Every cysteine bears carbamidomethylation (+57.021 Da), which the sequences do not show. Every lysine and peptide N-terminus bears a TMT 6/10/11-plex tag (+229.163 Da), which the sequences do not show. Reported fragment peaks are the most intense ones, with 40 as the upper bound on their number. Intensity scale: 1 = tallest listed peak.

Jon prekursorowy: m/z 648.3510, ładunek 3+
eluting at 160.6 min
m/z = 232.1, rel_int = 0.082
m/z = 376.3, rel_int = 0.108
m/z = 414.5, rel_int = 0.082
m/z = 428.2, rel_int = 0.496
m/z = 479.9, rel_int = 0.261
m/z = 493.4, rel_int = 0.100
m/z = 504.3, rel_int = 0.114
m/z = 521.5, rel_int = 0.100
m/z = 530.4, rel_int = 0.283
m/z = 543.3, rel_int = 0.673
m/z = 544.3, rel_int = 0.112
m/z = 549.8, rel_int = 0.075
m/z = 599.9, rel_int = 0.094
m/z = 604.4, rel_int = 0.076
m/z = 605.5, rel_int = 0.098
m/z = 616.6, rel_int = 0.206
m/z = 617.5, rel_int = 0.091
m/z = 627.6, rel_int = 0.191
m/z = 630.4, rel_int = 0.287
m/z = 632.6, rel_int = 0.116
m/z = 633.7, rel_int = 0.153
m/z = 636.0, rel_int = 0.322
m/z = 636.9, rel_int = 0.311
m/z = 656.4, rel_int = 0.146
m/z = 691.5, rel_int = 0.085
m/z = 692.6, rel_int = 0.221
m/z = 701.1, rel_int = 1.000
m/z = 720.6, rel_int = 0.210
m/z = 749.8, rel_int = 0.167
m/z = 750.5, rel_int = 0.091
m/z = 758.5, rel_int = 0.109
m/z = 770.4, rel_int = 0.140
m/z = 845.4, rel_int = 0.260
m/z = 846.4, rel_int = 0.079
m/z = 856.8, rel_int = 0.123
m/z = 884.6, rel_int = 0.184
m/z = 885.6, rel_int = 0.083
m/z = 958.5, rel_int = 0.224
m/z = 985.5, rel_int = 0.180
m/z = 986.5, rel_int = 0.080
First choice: DATLSQITNNIDPVGR, probability 0.99
Mods: only the fixed ones; Backbone bonds with an ion: 9 of 15; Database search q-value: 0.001; From protein: Guanine nucleotide-binding protein G(I)/G(S)/G(T) subunit beta-1 (Gnb1, P62874); Protein positions: 27-42; Termini: one end was not made by the enzyme
Interpreted peaks: y2 at 232.1 | y4 at 428.2 | y5 at 543.3 | y6 at 656.4 | y7 at 770.4 | y8 at 884.6 | y9 at 985.5 | y9++ at 493.4 | y10++ at 549.8 | b4 at 630.4 | b6 at 845.4 | b7 at 958.5 | b7++ at 479.9 | b8++ at 530.4 | b11++ at 701.1 | b12++ at 758.5 | b14++ at 856.8 | b8-H2O++ at 521.5 | y5 isotope at 544.3 | b6 isotope at 846.4 | y8 isotope at 885.6 | y9 isotope at 986.5

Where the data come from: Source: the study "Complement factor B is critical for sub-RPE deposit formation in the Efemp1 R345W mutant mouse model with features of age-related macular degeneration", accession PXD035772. The origin of the sample is Mus musculus. Whole eyes minus lens; reduction, alkylation, ethanol-chloroform precipitation, trypsin digestion, TMT11 labelling, pooled, high-pH reversed-phase fractionation into 12 fractions, SPS-MS3 on Orbitrap Fusion Lumos. The proteins had been digested by trypsin. The instrument in this experiment was Orbitrap Fusion Lumos; ions were fragmented by CID. The fragment scans are low resolution (about ±0.5 m/z).